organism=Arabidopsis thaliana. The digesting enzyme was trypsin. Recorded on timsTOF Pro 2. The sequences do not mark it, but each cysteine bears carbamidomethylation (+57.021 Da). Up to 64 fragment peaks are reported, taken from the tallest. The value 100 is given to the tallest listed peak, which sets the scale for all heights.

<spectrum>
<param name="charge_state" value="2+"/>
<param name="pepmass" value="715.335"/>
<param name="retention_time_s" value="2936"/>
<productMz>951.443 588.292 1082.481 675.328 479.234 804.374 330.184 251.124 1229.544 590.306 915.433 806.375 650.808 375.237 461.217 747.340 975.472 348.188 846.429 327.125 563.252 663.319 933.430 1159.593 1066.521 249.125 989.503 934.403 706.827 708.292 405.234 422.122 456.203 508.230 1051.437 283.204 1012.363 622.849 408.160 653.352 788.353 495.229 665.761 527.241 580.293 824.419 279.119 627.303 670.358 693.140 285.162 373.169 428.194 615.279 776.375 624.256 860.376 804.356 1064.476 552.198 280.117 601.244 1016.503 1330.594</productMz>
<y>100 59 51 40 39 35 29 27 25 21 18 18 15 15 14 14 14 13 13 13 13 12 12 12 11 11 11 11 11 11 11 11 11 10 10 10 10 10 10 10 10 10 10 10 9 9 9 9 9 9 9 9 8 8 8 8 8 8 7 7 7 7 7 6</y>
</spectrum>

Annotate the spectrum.
588.29: y5, 675.33: y6, 804.37: y7, 951.44: y8, 1082.48: y9, 1229.54: y10, 615.28: y10^2, 1330.59: y11, 348.19: b3, 479.23: b4, 373.17: y3-17, 933.43: y8-18, 934.40: y8-17, 1064.48: y9-18, 330.18: b3-18, 461.22: b4-18, 706.83: precursor-17^2, 249.13: internal-TF, 408.16: internal-MFE

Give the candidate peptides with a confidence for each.
VTFMFESPTQDK [0.99]

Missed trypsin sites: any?
Zero missed sites.

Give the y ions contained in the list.
y5, y6, y7, y8, y9, y10 and y11.

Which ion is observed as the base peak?
It is y8 at m/z 951.443: the last 8 residues (FESPTQDK), charge 1+.